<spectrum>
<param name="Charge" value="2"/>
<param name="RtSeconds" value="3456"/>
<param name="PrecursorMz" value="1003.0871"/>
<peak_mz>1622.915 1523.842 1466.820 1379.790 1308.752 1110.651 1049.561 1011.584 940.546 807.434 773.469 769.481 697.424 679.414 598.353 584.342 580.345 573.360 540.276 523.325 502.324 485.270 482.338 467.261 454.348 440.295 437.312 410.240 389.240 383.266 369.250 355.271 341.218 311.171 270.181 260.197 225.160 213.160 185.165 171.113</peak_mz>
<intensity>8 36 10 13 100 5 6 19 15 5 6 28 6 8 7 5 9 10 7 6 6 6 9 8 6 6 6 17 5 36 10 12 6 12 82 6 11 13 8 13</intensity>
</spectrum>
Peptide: GLVLVGSAPTVAGNPVALELK
Conf.: almost certain
Modifications: none | Precursor error: -1.1 ppm | Intensity explained: 81% | Bond coverage: 15 of 20 | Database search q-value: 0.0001 | Protein: Hydrolase, alpha/beta fold family (MXAN_0201, Q1DFU0) | Neutral mass: 2004.160 Da
Ions assigned:
- b2, 171.113
- internal LV-CO, 185.165
- internal LV, 213.160
- y2, 260.197
- b3, 270.181
- internal NPV, 311.171
- a4, 355.271
- internal VLVG, 369.250
- b4, 383.266
- y3, 389.240
- b5, 482.338
- y4, 502.324
- internal PTVAGN, 540.276
- y5, 573.360
- b8-H2O, 679.414
- b8, 697.424
- y7, 769.481
- y9, 940.546
- y10, 1011.584
- y11, 1110.651
- y13, 1308.752
- y14, 1379.790
- y15, 1466.820
- y16, 1523.842
- y17, 1622.915

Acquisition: Species sampled: Myxococcus xanthus DK 1622. Conditions of this sample: strain: DK1622 derivative. Digestion protease: trypsin. The instrument was Q Exactive.